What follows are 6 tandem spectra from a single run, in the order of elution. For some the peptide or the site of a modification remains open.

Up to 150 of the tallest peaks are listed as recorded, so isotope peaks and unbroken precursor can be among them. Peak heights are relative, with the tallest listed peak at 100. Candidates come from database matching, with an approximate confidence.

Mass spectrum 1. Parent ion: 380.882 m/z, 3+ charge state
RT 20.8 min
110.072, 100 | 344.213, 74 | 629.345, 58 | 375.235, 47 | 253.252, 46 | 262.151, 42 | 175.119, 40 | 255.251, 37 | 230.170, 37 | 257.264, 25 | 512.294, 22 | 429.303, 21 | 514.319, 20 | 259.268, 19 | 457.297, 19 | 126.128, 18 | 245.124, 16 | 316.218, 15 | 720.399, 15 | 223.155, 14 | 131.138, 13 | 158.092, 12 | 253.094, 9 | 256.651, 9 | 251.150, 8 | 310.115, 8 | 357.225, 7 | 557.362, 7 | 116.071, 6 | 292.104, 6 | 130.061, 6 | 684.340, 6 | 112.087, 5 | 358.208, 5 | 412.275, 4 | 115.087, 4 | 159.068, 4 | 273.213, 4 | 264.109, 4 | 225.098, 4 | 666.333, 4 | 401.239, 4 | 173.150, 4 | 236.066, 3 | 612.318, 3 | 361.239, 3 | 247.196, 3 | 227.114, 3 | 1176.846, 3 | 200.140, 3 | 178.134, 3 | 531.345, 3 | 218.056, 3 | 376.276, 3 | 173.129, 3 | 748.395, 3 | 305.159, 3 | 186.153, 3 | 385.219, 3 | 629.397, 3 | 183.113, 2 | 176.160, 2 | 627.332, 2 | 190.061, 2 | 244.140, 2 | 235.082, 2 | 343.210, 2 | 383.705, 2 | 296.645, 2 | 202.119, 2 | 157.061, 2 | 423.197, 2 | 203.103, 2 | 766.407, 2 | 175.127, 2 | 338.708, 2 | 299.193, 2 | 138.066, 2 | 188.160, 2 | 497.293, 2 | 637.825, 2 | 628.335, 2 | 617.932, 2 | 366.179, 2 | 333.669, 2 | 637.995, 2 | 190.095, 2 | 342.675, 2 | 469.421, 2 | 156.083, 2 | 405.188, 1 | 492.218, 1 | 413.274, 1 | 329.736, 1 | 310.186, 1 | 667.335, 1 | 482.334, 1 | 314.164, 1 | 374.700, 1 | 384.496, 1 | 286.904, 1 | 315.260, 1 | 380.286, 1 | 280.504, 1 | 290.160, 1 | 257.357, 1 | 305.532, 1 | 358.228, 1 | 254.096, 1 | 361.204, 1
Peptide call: [+229.1629]-NIGDHISR
How sure: secure
Modified residues: a TMT 6/10/11-plex tag on the N-terminus; Theoretical neutral mass: 1139.6250 Da; Cleavages seen: 7 of 7; Taxon: Pisum sativum
Matched peaks:
m/z 110.072: imm H
m/z 344.213: b1
m/z 629.345: b4
m/z 375.235: y3
m/z 262.151: y2
m/z 175.119: y1
m/z 230.170: whole tag
m/z 512.294: y4
m/z 429.303: a2
m/z 514.319: b3
m/z 457.297: b2
m/z 126.128: reporter
m/z 245.124: y2-NH3
m/z 316.218: a1
m/z 223.155: int HI-CO
m/z 131.138: reporter
m/z 158.092: y1-NH3
m/z 253.094: int DH
m/z 256.651: y4 2+
m/z 251.150: int HI
m/z 310.115: int GDH
m/z 357.225: y3-H2O
m/z 684.340: y6
m/z 112.087: imm R-NH3
m/z 358.208: y3-NH3
m/z 225.098: int DH-CO
m/z 666.333: y6-H2O
m/z 612.318: b4-NH3
m/z 748.395: b5-H2O
m/z 305.159: y5-H2O 2+
m/z 244.140: y2-H2O
m/z 383.705: b5 2+
m/z 423.197: int IGDH
m/z 766.407: b5
m/z 497.293: b3-NH3
m/z 366.179: int DHI
m/z 333.669: y6-H2O 2+
m/z 342.675: y6 2+
m/z 667.335: y6-H2O isotope
m/z 314.164: y5 2+
m/z 374.700: b5-H2O 2+
m/z 358.228: y3-H2O isotope
m/z 254.096: int DH isotope

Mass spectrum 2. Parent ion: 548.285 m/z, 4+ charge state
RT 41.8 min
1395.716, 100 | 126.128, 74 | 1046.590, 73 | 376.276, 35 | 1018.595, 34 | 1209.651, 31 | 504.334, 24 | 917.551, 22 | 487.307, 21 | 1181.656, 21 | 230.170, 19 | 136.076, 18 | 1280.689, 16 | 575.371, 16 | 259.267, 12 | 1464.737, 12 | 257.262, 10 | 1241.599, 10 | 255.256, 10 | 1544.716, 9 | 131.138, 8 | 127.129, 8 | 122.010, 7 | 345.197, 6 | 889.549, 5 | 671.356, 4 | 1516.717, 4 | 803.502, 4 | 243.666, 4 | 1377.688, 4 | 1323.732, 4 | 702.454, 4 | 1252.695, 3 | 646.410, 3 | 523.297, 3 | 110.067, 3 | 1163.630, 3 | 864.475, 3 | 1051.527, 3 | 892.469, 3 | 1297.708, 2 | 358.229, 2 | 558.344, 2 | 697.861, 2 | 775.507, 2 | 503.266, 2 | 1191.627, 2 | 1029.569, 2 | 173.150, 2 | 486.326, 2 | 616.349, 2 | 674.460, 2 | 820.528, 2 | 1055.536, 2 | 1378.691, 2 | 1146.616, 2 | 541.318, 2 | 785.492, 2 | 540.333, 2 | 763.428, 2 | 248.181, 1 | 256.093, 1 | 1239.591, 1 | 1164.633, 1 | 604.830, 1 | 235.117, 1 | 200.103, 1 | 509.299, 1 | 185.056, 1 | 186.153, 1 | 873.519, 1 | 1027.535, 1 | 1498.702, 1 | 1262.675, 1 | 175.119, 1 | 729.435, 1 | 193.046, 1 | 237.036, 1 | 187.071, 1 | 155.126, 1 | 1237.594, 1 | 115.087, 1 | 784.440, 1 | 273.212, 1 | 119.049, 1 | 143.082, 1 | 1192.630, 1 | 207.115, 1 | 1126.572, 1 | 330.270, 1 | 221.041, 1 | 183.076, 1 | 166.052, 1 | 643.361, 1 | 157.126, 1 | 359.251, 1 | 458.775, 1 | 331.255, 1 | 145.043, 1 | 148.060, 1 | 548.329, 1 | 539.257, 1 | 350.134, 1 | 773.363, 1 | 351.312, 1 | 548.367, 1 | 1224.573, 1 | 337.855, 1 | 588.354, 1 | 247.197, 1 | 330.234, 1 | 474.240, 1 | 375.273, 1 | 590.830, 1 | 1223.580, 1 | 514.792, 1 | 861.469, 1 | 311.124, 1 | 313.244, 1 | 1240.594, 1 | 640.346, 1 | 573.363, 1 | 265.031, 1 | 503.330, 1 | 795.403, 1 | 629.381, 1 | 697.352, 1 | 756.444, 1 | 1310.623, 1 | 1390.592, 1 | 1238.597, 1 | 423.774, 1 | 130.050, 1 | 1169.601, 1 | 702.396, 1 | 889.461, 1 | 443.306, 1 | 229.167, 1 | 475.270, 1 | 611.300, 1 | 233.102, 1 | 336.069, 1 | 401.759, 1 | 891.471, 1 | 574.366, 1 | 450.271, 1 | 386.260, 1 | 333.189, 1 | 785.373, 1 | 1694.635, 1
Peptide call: [+229.1629]-DK[+229.1629]TNEYADC[+45.9877]AAQK[+229.1629]
How sure: probable
Taxon: Pisum sativum
Matched peaks:
m/z 1395.716: b8
m/z 126.128: reporter
m/z 1046.590: b5
m/z 376.276: y1
m/z 1018.595: a5
m/z 1209.651: b6
m/z 504.334: y2
m/z 917.551: b4
m/z 487.307: y2-NH3
m/z 1181.656: a6
m/z 230.170: whole tag
m/z 136.076: imm Y
m/z 1280.689: b7
m/z 575.371: y3
m/z 1544.716: b9
m/z 131.138: reporter
m/z 127.129: reporter
m/z 345.197: b1
m/z 889.549: a4
m/z 1516.717: a9
m/z 803.502: b3
m/z 702.454: b2
m/z 1252.695: a7
m/z 646.410: y4
m/z 558.344: y3-NH3
m/z 775.507: a3
m/z 1029.569: b5-NH3
m/z 486.326: y2-H2O
m/z 674.460: a2
m/z 785.492: b3-H2O
m/z 200.103: int AQ
m/z 1262.675: b7-H2O
m/z 193.046: int C[+45.9877]A-CO
m/z 237.036: int DC[+45.9877]-CO
m/z 187.071: int AD
m/z 115.087: int AA-CO
m/z 143.082: int AA
m/z 221.041: int C[+45.9877]A
m/z 359.251: y1-NH3
m/z 350.134: int YAD
m/z 514.792: b5-H2O 2+
m/z 265.031: int DC[+45.9877]
m/z 795.403: y5
m/z 629.381: y4-NH3
m/z 702.396: int K[+229.1629]TNE
m/z 336.069: int ADC[+45.9877]
m/z 450.271: b4-H2O 2+

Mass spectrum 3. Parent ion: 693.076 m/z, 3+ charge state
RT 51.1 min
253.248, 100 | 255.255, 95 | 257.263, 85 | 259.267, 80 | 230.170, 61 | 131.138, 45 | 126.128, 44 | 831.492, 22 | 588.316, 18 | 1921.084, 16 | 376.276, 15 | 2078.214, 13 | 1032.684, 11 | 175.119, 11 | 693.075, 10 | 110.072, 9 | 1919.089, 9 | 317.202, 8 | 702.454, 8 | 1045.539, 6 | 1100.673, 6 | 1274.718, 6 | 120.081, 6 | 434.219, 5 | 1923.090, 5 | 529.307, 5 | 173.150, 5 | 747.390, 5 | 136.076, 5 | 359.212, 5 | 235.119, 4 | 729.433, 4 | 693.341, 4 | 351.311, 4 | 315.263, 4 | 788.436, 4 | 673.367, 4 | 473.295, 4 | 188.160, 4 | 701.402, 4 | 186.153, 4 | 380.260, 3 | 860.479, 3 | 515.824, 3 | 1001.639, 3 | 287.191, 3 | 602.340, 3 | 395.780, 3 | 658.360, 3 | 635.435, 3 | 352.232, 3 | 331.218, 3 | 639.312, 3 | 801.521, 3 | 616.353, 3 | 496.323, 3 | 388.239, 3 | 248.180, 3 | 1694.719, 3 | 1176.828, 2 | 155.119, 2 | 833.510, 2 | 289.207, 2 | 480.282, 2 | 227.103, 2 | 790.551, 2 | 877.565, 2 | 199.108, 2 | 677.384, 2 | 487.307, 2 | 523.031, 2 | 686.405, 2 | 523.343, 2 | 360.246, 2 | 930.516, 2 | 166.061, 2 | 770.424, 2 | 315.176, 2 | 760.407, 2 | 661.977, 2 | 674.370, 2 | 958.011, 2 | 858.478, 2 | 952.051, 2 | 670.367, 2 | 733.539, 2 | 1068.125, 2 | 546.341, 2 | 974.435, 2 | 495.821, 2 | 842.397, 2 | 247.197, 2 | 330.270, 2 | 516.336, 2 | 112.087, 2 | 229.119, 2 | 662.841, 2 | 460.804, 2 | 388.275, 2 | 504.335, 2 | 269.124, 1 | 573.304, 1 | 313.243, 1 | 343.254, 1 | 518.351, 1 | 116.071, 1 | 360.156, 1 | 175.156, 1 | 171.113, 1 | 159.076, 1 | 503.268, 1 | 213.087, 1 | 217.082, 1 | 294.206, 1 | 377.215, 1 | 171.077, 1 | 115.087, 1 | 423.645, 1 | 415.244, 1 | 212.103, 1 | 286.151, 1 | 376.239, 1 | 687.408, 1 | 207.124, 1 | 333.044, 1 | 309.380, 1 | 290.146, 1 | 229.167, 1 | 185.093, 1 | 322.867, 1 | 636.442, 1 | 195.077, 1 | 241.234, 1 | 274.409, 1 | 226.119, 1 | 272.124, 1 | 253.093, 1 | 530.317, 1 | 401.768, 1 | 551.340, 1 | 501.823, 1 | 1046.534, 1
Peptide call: [+229.1629]-SVGDLSAADLEGK[+229.1629]K[+229.1629]
How sure: probable
Modified residues: a TMT 6/10/11-plex tag on the N-terminus, a TMT 6/10/11-plex tag on K13 and a TMT 6/10/11-plex tag on K14; Theoretical neutral mass: 2076.2035 Da; Cleavages seen: 11 of 13; Taxon: Pisum sativum
Matched peaks:
m/z 230.170: whole tag
m/z 131.138: reporter
m/z 126.128: reporter
m/z 831.492: y12 2+
m/z 588.316: b4
m/z 376.276: y1
m/z 1032.684: y5
m/z 693.075: p 3+
m/z 317.202: b1
m/z 1045.539: b9
m/z 788.436: b6
m/z 473.295: b3
m/z 701.402: b5
m/z 395.780: y3 2+
m/z 289.207: a1
m/z 790.551: y3
m/z 930.516: b8
m/z 770.424: b6-H2O
m/z 733.539: y2
m/z 388.275: a2
m/z 1046.534: b9 isotope

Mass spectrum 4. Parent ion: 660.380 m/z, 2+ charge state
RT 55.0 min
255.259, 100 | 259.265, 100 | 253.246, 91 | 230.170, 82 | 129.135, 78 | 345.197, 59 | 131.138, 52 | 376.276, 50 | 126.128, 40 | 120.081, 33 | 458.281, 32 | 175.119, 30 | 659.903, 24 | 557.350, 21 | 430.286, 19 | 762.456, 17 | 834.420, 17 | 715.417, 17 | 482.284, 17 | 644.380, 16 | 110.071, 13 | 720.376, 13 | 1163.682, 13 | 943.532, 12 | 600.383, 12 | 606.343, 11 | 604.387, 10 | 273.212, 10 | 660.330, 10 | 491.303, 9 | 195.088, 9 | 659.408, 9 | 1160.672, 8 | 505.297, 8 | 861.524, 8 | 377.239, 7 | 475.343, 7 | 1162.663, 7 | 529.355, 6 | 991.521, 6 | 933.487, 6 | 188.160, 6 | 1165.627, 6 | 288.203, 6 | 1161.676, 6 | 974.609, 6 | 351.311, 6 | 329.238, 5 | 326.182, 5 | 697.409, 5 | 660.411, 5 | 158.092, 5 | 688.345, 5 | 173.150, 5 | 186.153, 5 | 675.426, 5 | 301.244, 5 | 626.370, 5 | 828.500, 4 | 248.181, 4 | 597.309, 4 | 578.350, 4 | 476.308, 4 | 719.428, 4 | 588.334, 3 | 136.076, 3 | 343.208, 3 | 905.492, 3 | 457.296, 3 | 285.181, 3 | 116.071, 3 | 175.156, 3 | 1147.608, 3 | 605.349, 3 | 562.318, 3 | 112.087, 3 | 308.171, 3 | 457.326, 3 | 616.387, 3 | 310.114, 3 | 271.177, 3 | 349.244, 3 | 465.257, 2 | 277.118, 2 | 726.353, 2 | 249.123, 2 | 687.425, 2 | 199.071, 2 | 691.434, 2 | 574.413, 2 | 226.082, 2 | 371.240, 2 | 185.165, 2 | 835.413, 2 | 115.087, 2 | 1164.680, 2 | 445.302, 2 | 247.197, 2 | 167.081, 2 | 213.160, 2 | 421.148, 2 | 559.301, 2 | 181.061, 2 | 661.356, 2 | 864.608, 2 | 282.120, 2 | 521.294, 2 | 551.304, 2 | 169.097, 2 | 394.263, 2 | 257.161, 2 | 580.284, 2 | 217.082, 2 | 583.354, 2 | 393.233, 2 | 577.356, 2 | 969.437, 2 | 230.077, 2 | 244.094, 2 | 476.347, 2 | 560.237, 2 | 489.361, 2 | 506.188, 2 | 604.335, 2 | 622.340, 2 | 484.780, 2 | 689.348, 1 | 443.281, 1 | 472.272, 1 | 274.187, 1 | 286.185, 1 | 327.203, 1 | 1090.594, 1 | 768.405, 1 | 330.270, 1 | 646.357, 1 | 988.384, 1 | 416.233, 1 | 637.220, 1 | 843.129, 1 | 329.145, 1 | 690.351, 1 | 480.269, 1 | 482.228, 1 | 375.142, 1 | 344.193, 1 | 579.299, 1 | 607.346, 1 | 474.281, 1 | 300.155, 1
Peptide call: [+229.1629]-VFEDNVLVR
How sure: favoured
Runners-up: [+229.1629]-VFEDNVVLR - outside chance
Matched peaks for the first candidate:
m/z 230.170: whole tag
m/z 129.135: reporter
m/z 131.138: reporter
m/z 126.128: reporter
m/z 120.081: imm F
m/z 175.119: y1
m/z 834.420: b5
m/z 720.376: b4
m/z 600.383: y5
m/z 991.521: y8
m/z 933.487: b6
m/z 329.238: b1
m/z 158.092: y1-NH3
m/z 301.244: a1
m/z 476.308: b2
m/z 905.492: a6
m/z 605.349: b3
m/z 112.087: imm R-NH3
m/z 257.161: y2-NH3
m/z 583.354: y5-NH3
m/z 577.356: a3
m/z 274.187: y2

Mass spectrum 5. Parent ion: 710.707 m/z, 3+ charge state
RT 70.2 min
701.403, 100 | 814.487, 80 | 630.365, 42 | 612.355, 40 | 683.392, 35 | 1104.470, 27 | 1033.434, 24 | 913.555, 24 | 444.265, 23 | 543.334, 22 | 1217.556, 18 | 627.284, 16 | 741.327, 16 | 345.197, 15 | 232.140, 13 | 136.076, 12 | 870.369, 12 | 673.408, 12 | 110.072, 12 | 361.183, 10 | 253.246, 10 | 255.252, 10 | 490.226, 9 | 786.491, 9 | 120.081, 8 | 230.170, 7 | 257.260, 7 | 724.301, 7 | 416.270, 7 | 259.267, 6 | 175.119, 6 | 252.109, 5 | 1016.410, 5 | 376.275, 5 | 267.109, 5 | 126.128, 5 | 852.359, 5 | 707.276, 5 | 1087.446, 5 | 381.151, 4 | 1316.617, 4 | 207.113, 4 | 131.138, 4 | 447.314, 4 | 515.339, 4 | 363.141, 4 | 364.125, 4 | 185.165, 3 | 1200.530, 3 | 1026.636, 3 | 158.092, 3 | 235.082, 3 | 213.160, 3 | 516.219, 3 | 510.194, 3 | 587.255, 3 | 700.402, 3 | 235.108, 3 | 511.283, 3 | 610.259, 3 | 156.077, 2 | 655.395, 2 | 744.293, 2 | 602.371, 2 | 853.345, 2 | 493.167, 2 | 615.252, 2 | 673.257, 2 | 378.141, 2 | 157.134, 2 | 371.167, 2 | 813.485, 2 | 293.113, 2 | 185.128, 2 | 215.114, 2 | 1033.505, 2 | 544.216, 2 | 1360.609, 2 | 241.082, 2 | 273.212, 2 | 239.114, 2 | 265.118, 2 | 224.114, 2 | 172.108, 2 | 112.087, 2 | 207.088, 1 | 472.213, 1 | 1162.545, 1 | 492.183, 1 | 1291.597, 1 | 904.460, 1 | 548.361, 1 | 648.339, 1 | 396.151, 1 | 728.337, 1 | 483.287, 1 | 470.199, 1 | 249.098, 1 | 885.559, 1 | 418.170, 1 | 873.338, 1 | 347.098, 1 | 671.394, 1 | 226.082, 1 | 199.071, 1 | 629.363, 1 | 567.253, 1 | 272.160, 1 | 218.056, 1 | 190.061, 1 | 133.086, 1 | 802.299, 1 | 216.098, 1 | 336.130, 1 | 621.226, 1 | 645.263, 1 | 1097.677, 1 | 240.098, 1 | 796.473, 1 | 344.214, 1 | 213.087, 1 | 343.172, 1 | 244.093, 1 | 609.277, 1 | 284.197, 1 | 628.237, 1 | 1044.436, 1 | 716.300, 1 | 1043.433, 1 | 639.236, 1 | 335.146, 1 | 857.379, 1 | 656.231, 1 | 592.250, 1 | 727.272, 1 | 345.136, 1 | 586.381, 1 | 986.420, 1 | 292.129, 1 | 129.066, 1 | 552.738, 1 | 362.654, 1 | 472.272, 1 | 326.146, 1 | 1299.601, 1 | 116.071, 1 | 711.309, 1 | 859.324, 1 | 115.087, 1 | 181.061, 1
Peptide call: [+229.1629]-DVVSALVLAYENHEEGR
How sure: secure
Modified residues: a TMT 6/10/11-plex tag on the N-terminus; Theoretical neutral mass: 2129.0956 Da; Cleavages seen: 16 of 16; Taxon: Pisum sativum
Matched peaks:
m/z 701.403: b5
m/z 814.487: b6
m/z 630.365: b4
m/z 612.355: b4-H2O
m/z 683.392: b5-H2O
m/z 1104.470: y9
m/z 1033.434: y8
m/z 913.555: b7
m/z 444.265: b2
m/z 543.334: b3
m/z 1217.556: y10
m/z 627.284: y5
m/z 741.327: y6
m/z 345.197: b1
m/z 232.140: y2
m/z 136.076: imm Y
m/z 870.369: y7
m/z 673.408: a5
m/z 110.072: imm H
m/z 361.183: y3
m/z 490.226: y4
m/z 786.491: a6
m/z 230.170: whole tag
m/z 724.301: y6-NH3
m/z 416.270: a2
m/z 175.119: y1
m/z 252.109: int NH
m/z 1016.410: y8-NH3
m/z 267.109: int HE
m/z 126.128: reporter
m/z 852.359: y7-H2O
m/z 1087.446: y9-NH3
m/z 381.151: int ENH
m/z 1316.617: y11
m/z 207.113: int AY-CO
m/z 131.138: reporter
m/z 515.339: a3
m/z 363.141: int ENH-H2O
m/z 185.165: int LV-CO
m/z 1200.530: y10-NH3
m/z 1026.636: b8
m/z 158.092: y1-NH3
m/z 213.160: int LV
m/z 510.194: int ENHE
m/z 235.108: int AY
m/z 610.259: y5-NH3
m/z 602.371: a4
m/z 853.345: y7-NH3
m/z 378.141: int HEE-H2O
m/z 157.134: int AL-CO
m/z 371.167: y6 2+
m/z 293.113: int YE
m/z 185.128: int AL
m/z 215.114: y2-NH3
m/z 544.216: int YENH
m/z 239.114: int HE-CO
m/z 265.118: int YE-CO
m/z 224.114: int NH-CO
m/z 112.087: imm R-NH3
m/z 472.213: y4-H2O
m/z 396.151: int HEE
m/z 249.098: int HE-H2O
m/z 885.559: a7
m/z 226.082: int EN-H2O
m/z 272.160: int SAL
m/z 216.098: int EN-CO
m/z 1097.677: b9
m/z 796.473: b6-H2O
m/z 343.172: y3-H2O
m/z 244.093: int EN
m/z 609.277: y10 2+
m/z 284.197: int ALV
m/z 552.738: y9 2+
m/z 362.654: y6-NH3 2+
m/z 1299.601: y11-NH3

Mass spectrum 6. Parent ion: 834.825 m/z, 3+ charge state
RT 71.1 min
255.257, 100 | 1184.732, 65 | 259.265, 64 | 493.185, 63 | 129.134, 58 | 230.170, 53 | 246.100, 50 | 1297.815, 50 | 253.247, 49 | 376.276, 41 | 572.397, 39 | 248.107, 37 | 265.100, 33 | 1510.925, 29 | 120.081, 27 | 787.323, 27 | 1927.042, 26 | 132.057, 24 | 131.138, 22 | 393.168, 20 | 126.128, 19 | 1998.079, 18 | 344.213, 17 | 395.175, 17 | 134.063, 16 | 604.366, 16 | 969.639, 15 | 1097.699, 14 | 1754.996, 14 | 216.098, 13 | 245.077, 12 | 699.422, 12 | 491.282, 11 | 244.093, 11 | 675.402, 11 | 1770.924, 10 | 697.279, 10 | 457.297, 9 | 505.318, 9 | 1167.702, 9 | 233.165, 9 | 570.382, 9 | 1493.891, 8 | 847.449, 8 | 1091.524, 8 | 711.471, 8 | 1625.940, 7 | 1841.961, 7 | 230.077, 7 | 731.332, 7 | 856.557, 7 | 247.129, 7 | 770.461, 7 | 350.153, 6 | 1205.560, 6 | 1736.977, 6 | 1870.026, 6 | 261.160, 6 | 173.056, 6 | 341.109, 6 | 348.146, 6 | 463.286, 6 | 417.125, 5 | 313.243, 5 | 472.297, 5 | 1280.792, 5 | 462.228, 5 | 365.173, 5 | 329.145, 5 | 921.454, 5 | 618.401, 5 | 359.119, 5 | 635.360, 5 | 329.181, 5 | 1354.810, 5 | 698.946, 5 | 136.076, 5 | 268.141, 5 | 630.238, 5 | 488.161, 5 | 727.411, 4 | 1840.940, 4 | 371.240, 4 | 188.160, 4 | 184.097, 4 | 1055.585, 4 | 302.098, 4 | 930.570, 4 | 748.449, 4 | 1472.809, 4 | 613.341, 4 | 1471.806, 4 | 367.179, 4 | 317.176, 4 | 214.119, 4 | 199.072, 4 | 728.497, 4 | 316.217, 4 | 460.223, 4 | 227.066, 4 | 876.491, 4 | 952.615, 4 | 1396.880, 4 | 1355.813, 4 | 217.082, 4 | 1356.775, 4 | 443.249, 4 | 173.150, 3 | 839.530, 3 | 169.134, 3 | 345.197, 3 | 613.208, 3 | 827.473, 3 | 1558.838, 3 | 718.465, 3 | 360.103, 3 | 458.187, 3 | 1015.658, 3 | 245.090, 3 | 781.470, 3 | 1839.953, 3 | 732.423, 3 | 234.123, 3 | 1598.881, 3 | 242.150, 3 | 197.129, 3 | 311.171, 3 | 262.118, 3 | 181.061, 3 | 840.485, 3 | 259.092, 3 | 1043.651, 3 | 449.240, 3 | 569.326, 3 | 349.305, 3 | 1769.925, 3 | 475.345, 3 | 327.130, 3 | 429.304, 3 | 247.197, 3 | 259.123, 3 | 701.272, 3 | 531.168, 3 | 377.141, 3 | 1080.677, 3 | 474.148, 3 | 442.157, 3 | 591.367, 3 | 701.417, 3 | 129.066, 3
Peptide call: [+229.1629]-DDLK[+229.1629]LPTDDSLLTQIK[+229.1629]
How sure: probable
Modified residues: a TMT 6/10/11-plex tag on the N-terminus, a TMT 6/10/11-plex tag on K4 and a TMT 6/10/11-plex tag on K16; Theoretical neutral mass: 2501.4561 Da; Cleavages seen: 9 of 15
Matched peaks:
m/z 129.134: reporter
m/z 230.170: whole tag
m/z 376.276: y1
m/z 131.138: reporter
m/z 126.128: reporter
m/z 727.411: b9-H2O 2+
m/z 1055.585: b15-NH3 2+
m/z 930.570: b4
m/z 1472.809: b9 isotope
m/z 1471.806: b9
m/z 460.223: b2
m/z 1356.775: b8
m/z 345.197: b1
m/z 827.473: b11-H2O 2+
m/z 1558.838: b10
m/z 718.465: y4
m/z 1015.658: a5
m/z 1043.651: b5

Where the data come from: The sample comes from Lathyrus oleraceus subsp. oleraceus. Sample conditions: material: seed protein isolate. Peptides were produced with trypsin as the protease. MS/MS acquired on Q Exactive.